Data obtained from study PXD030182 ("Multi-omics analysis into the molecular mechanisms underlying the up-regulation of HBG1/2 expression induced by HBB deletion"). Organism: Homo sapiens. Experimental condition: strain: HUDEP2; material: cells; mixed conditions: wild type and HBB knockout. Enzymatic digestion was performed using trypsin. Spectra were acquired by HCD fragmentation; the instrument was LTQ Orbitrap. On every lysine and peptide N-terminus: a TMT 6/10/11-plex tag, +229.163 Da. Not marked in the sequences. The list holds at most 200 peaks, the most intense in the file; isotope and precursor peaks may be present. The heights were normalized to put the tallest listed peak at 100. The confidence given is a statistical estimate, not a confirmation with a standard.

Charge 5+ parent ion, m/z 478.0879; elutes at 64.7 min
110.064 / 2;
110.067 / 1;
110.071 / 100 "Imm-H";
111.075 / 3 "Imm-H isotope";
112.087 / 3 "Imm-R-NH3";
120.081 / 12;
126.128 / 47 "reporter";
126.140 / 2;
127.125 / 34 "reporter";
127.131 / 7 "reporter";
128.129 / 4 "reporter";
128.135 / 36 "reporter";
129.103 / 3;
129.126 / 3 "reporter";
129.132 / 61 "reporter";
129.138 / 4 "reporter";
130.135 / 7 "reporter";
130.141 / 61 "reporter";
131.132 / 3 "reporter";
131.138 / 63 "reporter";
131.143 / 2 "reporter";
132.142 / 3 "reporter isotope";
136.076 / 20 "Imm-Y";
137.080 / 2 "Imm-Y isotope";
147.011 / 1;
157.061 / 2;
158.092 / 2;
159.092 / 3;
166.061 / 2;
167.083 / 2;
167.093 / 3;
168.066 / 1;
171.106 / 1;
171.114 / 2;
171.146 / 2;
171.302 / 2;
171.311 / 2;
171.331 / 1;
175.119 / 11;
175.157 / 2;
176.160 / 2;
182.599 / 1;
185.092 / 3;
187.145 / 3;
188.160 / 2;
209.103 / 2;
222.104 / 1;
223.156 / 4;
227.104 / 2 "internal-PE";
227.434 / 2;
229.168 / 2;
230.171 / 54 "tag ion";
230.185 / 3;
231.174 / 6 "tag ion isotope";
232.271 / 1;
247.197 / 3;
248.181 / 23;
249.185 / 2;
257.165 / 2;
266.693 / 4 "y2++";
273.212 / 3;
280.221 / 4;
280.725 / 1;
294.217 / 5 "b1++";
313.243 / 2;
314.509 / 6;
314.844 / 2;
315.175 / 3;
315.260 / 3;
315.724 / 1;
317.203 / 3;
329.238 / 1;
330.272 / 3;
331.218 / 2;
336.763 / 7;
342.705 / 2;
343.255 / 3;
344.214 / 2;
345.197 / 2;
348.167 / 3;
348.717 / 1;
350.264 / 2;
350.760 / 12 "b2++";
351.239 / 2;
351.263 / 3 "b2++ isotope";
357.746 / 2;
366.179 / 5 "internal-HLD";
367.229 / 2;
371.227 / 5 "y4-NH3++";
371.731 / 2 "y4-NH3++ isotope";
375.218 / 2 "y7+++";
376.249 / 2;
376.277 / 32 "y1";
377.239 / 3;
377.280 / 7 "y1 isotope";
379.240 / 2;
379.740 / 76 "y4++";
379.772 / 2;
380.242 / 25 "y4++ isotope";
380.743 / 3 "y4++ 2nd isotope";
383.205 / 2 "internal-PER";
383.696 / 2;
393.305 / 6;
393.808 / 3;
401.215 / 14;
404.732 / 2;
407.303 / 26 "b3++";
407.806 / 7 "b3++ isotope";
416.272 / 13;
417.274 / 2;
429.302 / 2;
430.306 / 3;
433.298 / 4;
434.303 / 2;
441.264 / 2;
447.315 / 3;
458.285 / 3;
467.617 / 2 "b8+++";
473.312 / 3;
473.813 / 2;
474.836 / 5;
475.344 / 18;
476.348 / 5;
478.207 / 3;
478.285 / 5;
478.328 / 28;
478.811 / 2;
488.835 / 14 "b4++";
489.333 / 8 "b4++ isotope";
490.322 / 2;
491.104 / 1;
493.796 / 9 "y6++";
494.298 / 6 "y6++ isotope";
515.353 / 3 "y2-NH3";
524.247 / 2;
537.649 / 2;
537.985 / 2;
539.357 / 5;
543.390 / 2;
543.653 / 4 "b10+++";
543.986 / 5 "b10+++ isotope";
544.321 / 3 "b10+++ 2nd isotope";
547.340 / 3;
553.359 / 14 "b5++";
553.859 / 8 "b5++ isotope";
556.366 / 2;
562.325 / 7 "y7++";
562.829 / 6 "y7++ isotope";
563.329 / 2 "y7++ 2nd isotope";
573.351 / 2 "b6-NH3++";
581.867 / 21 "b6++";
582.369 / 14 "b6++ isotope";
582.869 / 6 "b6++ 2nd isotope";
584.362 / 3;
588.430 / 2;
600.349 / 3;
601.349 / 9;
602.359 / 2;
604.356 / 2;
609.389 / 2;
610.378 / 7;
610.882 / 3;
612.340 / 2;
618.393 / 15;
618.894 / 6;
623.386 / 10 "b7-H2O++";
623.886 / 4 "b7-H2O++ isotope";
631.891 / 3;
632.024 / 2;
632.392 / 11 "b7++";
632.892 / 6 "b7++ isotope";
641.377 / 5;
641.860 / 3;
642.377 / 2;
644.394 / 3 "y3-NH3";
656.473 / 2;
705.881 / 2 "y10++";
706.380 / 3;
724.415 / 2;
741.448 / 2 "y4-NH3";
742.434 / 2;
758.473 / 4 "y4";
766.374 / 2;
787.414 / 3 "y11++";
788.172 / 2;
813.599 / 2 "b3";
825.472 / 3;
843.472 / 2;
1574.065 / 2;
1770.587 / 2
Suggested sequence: KILYEGTHLDPERK
Chance of being right: 0.99
Elemental formula: C100[13C]12H183N24[15N]3O29; Calculated mass: 2385.3989 Da; Mass error: +1.8 ppm; Share of listed intensity explained: 68%; Backbone bonds with an ion: 11 of 13; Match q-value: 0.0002; From protein: Cytochrome c oxidase assembly protein COX20, mitochondrial (COX20, Q5RI15); Residues: 98-111; Protein's organism: Homo sapiens; Neutral mass: 2385.403 Da; Residues the ladder does not order: L9-D10, P11-E12